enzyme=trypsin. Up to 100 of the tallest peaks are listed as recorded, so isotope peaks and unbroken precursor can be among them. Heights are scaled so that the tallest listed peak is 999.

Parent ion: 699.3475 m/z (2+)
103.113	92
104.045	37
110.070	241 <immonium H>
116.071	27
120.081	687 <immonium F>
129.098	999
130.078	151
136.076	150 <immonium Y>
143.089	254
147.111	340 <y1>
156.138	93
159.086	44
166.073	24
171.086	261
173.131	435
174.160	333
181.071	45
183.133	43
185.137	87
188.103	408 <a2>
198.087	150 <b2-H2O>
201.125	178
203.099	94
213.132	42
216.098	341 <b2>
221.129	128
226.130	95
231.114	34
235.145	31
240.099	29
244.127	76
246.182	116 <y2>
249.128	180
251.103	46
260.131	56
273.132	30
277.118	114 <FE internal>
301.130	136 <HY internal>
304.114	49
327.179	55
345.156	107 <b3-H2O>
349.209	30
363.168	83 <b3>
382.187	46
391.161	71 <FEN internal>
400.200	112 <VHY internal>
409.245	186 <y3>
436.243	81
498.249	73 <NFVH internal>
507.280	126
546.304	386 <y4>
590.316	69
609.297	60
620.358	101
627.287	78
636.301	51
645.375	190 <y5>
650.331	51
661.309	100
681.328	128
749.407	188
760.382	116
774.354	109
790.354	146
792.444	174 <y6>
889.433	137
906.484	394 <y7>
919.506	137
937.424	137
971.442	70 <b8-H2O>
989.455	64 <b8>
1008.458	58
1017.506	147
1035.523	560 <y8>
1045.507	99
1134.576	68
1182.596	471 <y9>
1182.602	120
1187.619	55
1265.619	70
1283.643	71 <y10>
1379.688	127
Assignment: NTFENFVHYVK - 99%
Chemical formula: C66H92N16O18; Monoisotopic mass: 1396.6776 Da; Precursor mass error: +2.1 ppm; Explained intensity: 46%; Bonds covered: 10 of 10; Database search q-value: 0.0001; Precursor neutral mass: 1396.680 Da